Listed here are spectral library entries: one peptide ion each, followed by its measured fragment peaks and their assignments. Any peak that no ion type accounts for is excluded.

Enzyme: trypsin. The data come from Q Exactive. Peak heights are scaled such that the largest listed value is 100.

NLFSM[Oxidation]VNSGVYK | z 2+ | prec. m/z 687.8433
-----
	120.081 Th, 72 (immonium F)
	129.102 Th, 9 (y1-H2O)
	130.087 Th, 5 (y1-NH3)
	136.076 Th, 25 (immonium Y)
	200.139 Th, 100 (a2)
	202.082 Th, 19 (int NS)
	228.135 Th, 36 (b2)
	310.176 Th, 8 (y2)
	375.202 Th, 10 (b3)
	667.331 Th, 19 (y6)
	766.406 Th, 7 (y7)
	822.386 Th, 6 (b7)
	936.482 Th, 17 (y9-CH4SO)
	1000.480 Th, 11 (y9)
	1001.478 Th, 11 (y9 13C)
	1083.552 Th, 10 (y10-CH4SO)
	1147.543 Th, 9 (y10)
-----
How sure: 90%

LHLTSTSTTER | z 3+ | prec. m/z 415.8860
-----
	158.093 Th, 12 (y1-NH3)
	175.119 Th, 42 (y1)
	223.157 Th, 10 (a2)
	251.151 Th, 100 (b2)
	304.162 Th, 20 (y2)
	364.235 Th, 34 (b3)
	405.209 Th, 61 (y3)
	465.282 Th, 13 (b4)
	506.255 Th, 69 (y4)
	593.290 Th, 22 (y5)
-----
How sure: 99%

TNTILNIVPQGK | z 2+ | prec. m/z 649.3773
-----
	187.144 Th, 5 (int TI-CO)
	198.124 Th, 3 (int PQ-CO)
	199.073 Th, 3 (b2-NH3)
	200.140 Th, 4 (int LN-CO)
	204.135 Th, 9 (y2)
	215.140 Th, 5 (int TI)
	216.099 Th, 36 (b2)
	226.118 Th, 19 (int PQ)
	228.135 Th, 20 (int LN)
	283.140 Th, 4 (int PQG)
	299.136 Th, 36 (b3-H2O)
	315.167 Th, 3 (y3-NH3)
	317.147 Th, 31 (b3)
	332.194 Th, 5 (y3)
	341.219 Th, 11 (int ILN)
	411.237 Th, 4 (y4-H2O)
	412.221 Th, 18 (b4-H2O)
	429.247 Th, 100 (y4)
	528.317 Th, 14 (y5)
	755.442 Th, 12 (y7)
	868.524 Th, 11 (y8)
	1082.665 Th, 3 (y10)
-----
How sure: 99%